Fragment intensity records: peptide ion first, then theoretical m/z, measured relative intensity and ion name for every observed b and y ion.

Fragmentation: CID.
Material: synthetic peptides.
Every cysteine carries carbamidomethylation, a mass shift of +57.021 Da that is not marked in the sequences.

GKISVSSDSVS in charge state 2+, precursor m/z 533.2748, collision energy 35
186.124 [13] b2
205.118 [3] y2
243.158 [2] b5++
292.150 [2] y3
299.208 [5] b3
386.240 [16] b4
387.703 [5] b8++
407.177 [11] y4
431.219 [3] b9++
480.753 [100] b10++
485.308 [23] b5
494.209 [10] y5
504.764 [15] y10++
572.340 [11] b6
581.241 [15] y6
659.372 [16] b7
680.310 [18] y7
767.342 [9] y8
774.399 [7] b8
861.431 [10] b9
880.426 [9] y9
960.500 [27] b10

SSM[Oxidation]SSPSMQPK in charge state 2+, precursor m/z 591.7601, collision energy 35
244.166 [16] y2
322.107 [6] b3
372.224 [7] y3
409.139 [5] b4
496.171 [32] b5
503.265 [2] y4
504.728 [52] y9++
548.244 [4] y10++
687.349 [100] y6
774.381 [19] y7
811.296 [6] b8
861.413 [32] y8
939.355 [18] b9
1008.449 [2] y9

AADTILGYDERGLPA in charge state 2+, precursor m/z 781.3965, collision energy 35
472.240 [3] b5
513.314 [1] y5
585.324 [5] b6
631.804 [8] b12++
642.357 [3] y6
652.846 [2] y12++
688.346 [23] b13++
736.873 [4] b14++
757.384 [5] y7
805.409 [2] b8
920.447 [6] y8
977.469 [16] y9
1090.553 [10] y10
1205.580 [3] b11
1262.601 [3] b12
1375.685 [100] b13

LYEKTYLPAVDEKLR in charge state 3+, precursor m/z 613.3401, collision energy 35
273.174 [3] y4++
277.155 [9] b2
288.203 [5] y2
330.687 [5] y5++
380.222 [13] y6++
399.705 [1] b6++
406.197 [5] b3
415.740 [3] y7++
416.298 [11] y3
456.247 [2] b7++
464.267 [100] y8++
504.774 [7] b8++
520.809 [6] y9++
534.292 [4] b4
540.292 [3] b9++
545.341 [18] y4
589.826 [2] b10++
602.340 [4] y10++
635.340 [8] b5
647.340 [2] b11++
652.864 [20] y11++
660.367 [45] y5
716.912 [21] y12++
759.436 [29] y6
781.433 [70] y13++
798.403 [13] b6
830.473 [17] y7
832.451 [6] b14++
862.965 [14] y14++
911.487 [42] b7
927.526 [51] y8
1040.610 [3] y9
1079.577 [11] b9
1178.646 [2] b10
1203.673 [2] y10
1293.672 [3] b11
1304.721 [1] y11

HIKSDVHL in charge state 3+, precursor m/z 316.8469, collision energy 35
132.102 [10] y1
233.642 [3] b4++
242.132 [2] y4++
251.150 [12] b2
269.161 [3] y2
285.648 [3] y5++
291.156 [5] b5++
349.695 [2] y6++
368.229 [8] y3
379.245 [5] b3
406.237 [6] y7++
409.219 [100] b7++
483.256 [3] y4
570.288 [2] y5

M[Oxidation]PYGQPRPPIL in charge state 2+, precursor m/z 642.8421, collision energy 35
245.186 [8] y2
342.239 [1] y3
408.159 [13] b3
439.292 [26] y4
465.180 [4] b4
520.753 [7] b9++
569.324 [9] y10++
577.295 [20] b10++
593.239 [30] b5
595.393 [5] y5
692.445 [100] y6
820.504 [9] y7
846.393 [16] b7
877.525 [37] y8
1040.589 [17] y9
1137.641 [3] y10

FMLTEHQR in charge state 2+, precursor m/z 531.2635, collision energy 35
175.119 [6] y1
279.116 [43] b2
285.143 [2] y4++
303.178 [19] y2
335.667 [6] y5++
392.200 [90] b3
440.236 [36] y3
457.729 [35] y7++
493.248 [5] b4
569.279 [31] y4
622.291 [8] b5
670.327 [87] y5
759.349 [14] b6
783.411 [100] y6
887.408 [9] b7
914.451 [4] y7

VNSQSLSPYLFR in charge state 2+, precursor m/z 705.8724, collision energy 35
214.119 [3] b2
301.151 [4] b3
322.187 [11] y2
429.209 [4] b4
435.271 [7] y3
516.241 [4] b5
555.801 [3] y9++
598.335 [2] y4
599.317 [15] y10++
629.325 [20] b6
656.338 [3] y11++
695.388 [71] y5
716.357 [3] b7
782.420 [100] y6
895.504 [26] y7
976.473 [2] b9
982.536 [36] y8
1089.557 [6] b10
1110.594 [7] y9
1197.626 [17] y10
1236.626 [4] b11

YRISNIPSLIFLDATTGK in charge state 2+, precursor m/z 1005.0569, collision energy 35
305.182 [7] y3
320.172 [4] b2
406.230 [13] y4
433.256 [1] b3
477.267 [41] y5
483.269 [3] y9++
520.288 [4] b4
522.795 [9] b9++
539.811 [5] y10++
579.338 [9] b10++
583.327 [3] y11++
592.294 [14] y6
631.853 [8] y12++
634.331 [25] b5
652.872 [9] b11++
688.395 [7] y13++
705.378 [24] y7
709.414 [8] b12++
745.417 [12] y14++
747.415 [86] b6
766.927 [8] b13++
788.933 [22] y15++
802.446 [7] b14++
844.468 [12] b7
845.475 [11] y16++
852.446 [63] y8
903.493 [11] b16++
923.525 [28] y17++
931.500 [25] b8
965.530 [42] y9
1044.584 [34] b9
1078.614 [4] y10
1157.668 [80] b10
1165.646 [11] y11
1262.699 [84] y12
1304.736 [34] b11
1375.783 [11] y13
1417.820 [37] b12
1489.826 [8] y14
1532.847 [100] b13
1576.858 [7] y15
1603.884 [17] b14
1689.942 [7] y16
1704.932 [18] b15
1805.980 [8] b16
1863.001 [8] b17

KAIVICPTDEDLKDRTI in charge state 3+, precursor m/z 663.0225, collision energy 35
200.139 [1] b2
313.223 [4] b3
316.690 [3] y5++
373.232 [23] y6++
389.251 [8] y3
412.292 [10] b4
430.745 [5] y7++
495.267 [18] y8++
504.278 [19] y4
525.376 [13] b5
552.780 [3] y9++
603.304 [3] y10++
621.805 [1] b11++
632.373 [14] y5
651.830 [14] y11++
685.407 [7] b6
731.846 [41] y12++
745.457 [9] y6
788.388 [38] y13++
799.908 [5] b14++
837.922 [68] y14++
860.484 [6] y7
883.507 [1] b8
894.464 [75] y15++
929.983 [100] y16++
989.526 [6] y8
998.534 [11] b9
1104.553 [3] y9
1127.577 [2] b10
1205.601 [1] y10
1242.604 [9] b11
1302.654 [17] y11
1355.688 [2] b12
1462.684 [3] y12

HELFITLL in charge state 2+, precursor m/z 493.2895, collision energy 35
245.186 [13] y2
346.234 [13] y3
371.200 [4] b6++
427.742 [100] b7++
459.318 [2] y4
527.261 [2] b4
640.345 [21] b5
741.393 [32] b6
854.477 [36] b7

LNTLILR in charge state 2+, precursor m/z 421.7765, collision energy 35
175.119 [6] y1
228.134 [63] b2
288.203 [17] y2
329.182 [20] b3
365.235 [20] y6++
401.287 [43] y3
442.266 [9] b4
514.371 [34] y4
555.350 [6] b5
615.419 [100] y5
668.434 [3] b6
729.462 [34] y6

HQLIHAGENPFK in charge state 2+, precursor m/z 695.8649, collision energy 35
266.125 [21] b2
294.181 [3] y2
379.209 [16] b3
391.234 [23] y3
443.730 [2] b8++
450.222 [5] y8++
492.293 [33] b4
500.752 [21] b9++
505.277 [32] y4
506.764 [7] y9++
549.278 [20] b10++
563.306 [4] y10++
622.812 [18] b11++
627.336 [45] y11++
629.352 [20] b5
634.320 [4] y5
700.389 [6] b6
757.410 [4] b7
762.378 [42] y7
886.453 [29] b8
899.437 [92] y8
1000.496 [37] b9
1012.521 [54] y9
1097.549 [1] b10
1125.605 [100] y10
1244.617 [4] b11
1253.664 [10] y11

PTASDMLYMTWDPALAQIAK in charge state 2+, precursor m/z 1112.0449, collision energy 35
331.234 [2] y3
357.177 [2] b4
459.293 [5] y4
472.204 [11] b5
530.330 [12] y5
556.809 [1] y10++
603.244 [5] b6
643.414 [5] y6
714.451 [2] y7
716.328 [13] b7
811.504 [100] y8
876.447 [1] y15++
879.392 [19] b8
926.531 [52] y9
933.960 [5] y16++
977.476 [4] y17++
1010.432 [17] b9
1012.995 [3] y18++
1063.518 [2] y19++
1213.658 [62] y11
1297.559 [10] b11
1344.698 [57] y12
1412.586 [37] b12
1507.761 [47] y13
1509.639 [14] b13
1580.676 [3] b14
1620.845 [11] y14
1693.760 [4] b15
1751.886 [5] y15
1764.797 [3] b16
1866.913 [2] y16
1892.856 [2] b17